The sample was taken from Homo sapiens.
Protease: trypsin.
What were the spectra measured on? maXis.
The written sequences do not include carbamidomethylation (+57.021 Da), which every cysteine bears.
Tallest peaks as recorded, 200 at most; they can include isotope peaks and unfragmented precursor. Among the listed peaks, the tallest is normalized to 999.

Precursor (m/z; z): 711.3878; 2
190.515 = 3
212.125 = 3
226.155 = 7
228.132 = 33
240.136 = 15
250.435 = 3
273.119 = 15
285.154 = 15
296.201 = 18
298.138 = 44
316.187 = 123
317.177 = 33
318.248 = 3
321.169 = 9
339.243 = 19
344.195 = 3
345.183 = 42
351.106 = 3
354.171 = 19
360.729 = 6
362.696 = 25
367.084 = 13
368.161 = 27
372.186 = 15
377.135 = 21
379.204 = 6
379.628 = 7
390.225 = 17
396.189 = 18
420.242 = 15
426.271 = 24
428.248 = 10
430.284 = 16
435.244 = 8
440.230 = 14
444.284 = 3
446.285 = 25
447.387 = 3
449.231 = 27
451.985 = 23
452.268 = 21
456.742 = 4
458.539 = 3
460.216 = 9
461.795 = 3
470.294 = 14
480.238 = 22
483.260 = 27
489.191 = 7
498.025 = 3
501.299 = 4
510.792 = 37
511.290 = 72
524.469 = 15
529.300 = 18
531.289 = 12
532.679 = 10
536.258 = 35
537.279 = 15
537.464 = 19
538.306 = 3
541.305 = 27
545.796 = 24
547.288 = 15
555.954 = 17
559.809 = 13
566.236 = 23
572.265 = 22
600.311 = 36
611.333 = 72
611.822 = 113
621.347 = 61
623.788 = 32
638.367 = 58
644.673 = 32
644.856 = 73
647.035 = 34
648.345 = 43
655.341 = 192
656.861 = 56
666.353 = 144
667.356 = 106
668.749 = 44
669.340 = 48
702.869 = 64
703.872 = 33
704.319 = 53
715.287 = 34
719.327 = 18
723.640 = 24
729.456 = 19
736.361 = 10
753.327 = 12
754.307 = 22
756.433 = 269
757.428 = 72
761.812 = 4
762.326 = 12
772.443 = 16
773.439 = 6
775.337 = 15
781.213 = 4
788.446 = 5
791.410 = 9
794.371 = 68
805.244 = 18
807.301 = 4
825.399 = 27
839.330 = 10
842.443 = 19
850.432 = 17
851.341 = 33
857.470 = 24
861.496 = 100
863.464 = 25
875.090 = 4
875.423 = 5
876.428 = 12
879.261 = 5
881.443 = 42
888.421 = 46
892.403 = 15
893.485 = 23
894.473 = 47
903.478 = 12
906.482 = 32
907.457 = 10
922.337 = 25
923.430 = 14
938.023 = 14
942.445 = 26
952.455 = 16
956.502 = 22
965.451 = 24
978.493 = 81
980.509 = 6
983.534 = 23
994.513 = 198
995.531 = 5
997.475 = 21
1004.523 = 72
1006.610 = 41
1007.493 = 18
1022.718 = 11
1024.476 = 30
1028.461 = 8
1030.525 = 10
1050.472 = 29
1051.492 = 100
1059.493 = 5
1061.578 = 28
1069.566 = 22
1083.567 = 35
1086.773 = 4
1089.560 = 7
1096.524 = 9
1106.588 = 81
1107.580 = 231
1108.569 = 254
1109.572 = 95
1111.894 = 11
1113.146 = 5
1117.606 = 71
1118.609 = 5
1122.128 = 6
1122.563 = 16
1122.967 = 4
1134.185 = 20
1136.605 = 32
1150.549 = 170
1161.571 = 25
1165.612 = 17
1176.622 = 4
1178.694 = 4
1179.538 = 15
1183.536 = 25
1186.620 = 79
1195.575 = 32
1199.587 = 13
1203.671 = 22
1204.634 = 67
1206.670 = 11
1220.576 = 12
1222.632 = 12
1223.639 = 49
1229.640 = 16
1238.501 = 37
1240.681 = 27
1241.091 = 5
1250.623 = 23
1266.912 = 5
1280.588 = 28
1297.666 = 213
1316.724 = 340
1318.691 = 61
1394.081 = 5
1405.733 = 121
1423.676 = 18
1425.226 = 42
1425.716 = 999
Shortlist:
1. LSINTHPSQKPLS [0.99]
Mods: none
Error: -4.5 ppm
Intensity explained: 29%
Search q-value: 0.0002
Protein match: Complement C3 (C3, P01024)
Protein's organism: Homo sapiens
Specificity: one end was not made by the enzyme
Annotated peaks:
316.187: y3 +PLS
444.284: y4 +K
756.433: y7 +PSQ
893.485: y8 +H
994.513: y9 +T
1108.569: y10 +N
611.333: y11++ +I
428.248: b4
529.300: b5 +T
666.353: b6 +H
850.432: b8 +PS
978.493: b9 +Q
1106.588: b10 +K
1203.671: b11 +P
1316.724: b12 +L
426.271: y4-H2O
545.796: y10-H2O++
1204.634: y11-NH3
296.201: b3-H2O
511.290: b5-H2O
648.345: b6-H2O
1089.560: b10-NH3
1186.620: b11-NH3
501.299: a5
702.869: parent-NH3++
667.356: b6 isotope
1109.572: y10 isotope